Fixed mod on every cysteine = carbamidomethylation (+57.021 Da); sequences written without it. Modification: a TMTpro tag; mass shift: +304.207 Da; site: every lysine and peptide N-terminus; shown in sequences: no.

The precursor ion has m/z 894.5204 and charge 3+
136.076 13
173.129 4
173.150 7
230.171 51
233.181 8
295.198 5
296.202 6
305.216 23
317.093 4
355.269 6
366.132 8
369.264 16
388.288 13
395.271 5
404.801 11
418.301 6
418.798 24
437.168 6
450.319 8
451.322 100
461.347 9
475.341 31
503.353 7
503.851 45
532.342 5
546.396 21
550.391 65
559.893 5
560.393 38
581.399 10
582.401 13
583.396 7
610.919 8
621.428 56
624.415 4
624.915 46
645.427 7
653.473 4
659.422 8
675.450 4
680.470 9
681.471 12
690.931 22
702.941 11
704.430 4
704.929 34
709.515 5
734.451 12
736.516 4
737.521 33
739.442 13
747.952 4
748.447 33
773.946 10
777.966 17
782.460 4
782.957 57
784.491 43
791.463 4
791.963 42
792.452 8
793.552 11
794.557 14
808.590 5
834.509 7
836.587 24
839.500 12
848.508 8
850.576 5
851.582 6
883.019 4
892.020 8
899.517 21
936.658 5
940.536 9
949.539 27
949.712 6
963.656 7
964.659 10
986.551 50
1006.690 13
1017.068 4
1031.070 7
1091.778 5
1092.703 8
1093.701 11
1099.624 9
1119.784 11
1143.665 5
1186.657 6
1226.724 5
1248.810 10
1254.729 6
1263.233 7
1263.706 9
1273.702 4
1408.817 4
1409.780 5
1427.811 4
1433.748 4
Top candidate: KVIGIECSSISDYAVK (confidence 0.99)
Calculated mass: 2680.5291 Da
Source protein: Protein arginine N-methyltransferase 1 (Prmt1, Q9JIF0)
Position in protein: 113-128
Taxon: Mus musculus
Observed mass: 2680.539 Da
Order taken from the database: none
What each peak is: [(136.076, "imm(Y)"), (305.216, "intact tag"), (366.132, "int SDY"), (369.264, "b1++"), (418.798, "b2++"), (437.168, "int SDYA"), (451.322, "y1"), (475.341, "b3++"), (503.851, "b4++"), (550.391, "y2"), (560.393, "b5++"), (621.428, "y3"), (624.915, "b6++"), (704.929, "b7++"), (737.521, "b1"), (739.442, "b8-H2O++"), (748.447, "b8++"), (782.957, "b9-H2O++"), (784.491, "y4"), (791.963, "b9++"), (808.590, "a2"), (836.587, "b2"), (839.500, "b10-H2O++"), (848.508, "b10++"), (883.019, "b11-H2O++"), (892.020, "b11++"), (899.517, "y5"), (940.536, "b12-H2O++"), (949.539, "b12++"), (986.551, "y6"), (1006.690, "b4"), (1031.070, "b13++"), (1091.778, "a5"), (1119.784, "b5"), (1186.657, "y8"), (1248.810, "b6"), (1273.702, "y9")]

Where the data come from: This one is from Mus musculus. Sample details: material: medial prefrontal cortex. Enzyme: trypsin. For these measurements the instrument was Orbitrap Fusion Lumos.